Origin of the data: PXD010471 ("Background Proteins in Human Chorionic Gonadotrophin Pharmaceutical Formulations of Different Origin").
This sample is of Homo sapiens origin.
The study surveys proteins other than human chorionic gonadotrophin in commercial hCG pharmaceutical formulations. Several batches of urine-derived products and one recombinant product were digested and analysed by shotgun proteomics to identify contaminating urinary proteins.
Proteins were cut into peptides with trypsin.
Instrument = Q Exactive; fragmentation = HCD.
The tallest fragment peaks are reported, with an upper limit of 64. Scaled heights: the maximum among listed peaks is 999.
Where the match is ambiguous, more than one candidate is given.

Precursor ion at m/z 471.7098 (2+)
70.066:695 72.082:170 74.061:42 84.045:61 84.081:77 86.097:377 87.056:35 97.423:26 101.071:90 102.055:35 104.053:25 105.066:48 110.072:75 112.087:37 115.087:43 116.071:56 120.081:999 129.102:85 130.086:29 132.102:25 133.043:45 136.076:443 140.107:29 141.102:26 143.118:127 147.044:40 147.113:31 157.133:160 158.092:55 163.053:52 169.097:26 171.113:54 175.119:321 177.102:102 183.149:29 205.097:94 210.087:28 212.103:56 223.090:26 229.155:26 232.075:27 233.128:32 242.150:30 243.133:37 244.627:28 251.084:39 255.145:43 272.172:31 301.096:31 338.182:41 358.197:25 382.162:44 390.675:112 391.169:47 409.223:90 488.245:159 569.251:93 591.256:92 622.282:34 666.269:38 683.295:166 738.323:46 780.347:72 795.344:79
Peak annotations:
- imm P, 70.066
- imm E-18, 84.045
- imm E, 102.055
- imm R-17, 112.087
- imm F, 120.081
- y1-17, 158.092
- y1, 175.119
- a2, 177.102
- b2, 205.097
- internal-FC-28, 223.090
- y4^2, 244.627
- internal-FC, 251.084
- y4, 488.245
- y5, 591.256
- y6, 738.323
- y7, 795.344
Ranking:
#1 FGFCPSER - high
Elemental formula: C42H59N11O12S
Precursor mass error: -1.6 ppm
Intensity explained: 46%
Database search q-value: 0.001
Residues the ladder does not order: P5-E7